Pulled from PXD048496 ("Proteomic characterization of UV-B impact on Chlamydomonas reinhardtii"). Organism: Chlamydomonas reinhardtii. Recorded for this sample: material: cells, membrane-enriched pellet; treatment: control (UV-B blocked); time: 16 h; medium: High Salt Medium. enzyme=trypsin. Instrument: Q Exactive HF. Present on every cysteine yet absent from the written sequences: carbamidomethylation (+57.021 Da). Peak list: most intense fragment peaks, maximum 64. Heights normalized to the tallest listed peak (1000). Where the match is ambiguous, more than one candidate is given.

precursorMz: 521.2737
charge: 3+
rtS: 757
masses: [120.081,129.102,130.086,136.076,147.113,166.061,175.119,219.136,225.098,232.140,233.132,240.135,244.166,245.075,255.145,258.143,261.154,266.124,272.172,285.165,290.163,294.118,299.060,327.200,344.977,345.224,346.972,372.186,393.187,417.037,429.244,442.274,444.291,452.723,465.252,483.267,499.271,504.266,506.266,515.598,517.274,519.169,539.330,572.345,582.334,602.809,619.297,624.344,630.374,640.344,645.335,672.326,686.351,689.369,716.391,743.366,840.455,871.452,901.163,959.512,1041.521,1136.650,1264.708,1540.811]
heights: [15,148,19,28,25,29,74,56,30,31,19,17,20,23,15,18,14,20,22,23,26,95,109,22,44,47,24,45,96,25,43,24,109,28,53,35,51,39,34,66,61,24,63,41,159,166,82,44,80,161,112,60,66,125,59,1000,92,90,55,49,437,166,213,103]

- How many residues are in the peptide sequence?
  13 amino acid residues.

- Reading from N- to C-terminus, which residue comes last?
  R = arginine.

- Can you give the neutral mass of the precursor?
  A neutral mass of 1560.799 Da follows from (m/z − 1.00728) × 3.

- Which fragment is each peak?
  166.061 [b1], 175.119 [y1], 266.124 [a2], 294.118 [b2], 327.200 [internal VLN], 372.186 [y6^2+], 393.187 [b3], 499.271 [y4-18], 506.266 [b4], 515.598 [p-17^3+], 517.274 [y4], 743.366 [y6], 871.452 [y7]

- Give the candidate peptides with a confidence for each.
  (+27.99)-HQVLNAKPENVER
Confidence in the match: fairly high, 90%

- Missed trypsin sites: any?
  Zero.

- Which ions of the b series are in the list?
  b1, b2, b3 and b4.

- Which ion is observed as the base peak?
  Peak at m/z 743.366, assigned y6: the last 6 residues (PENVER), charge 1+.

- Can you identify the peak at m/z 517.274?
  Assignment for m/z 517.274: y4, i.e. the last 4 residues (NVER), charge 1+.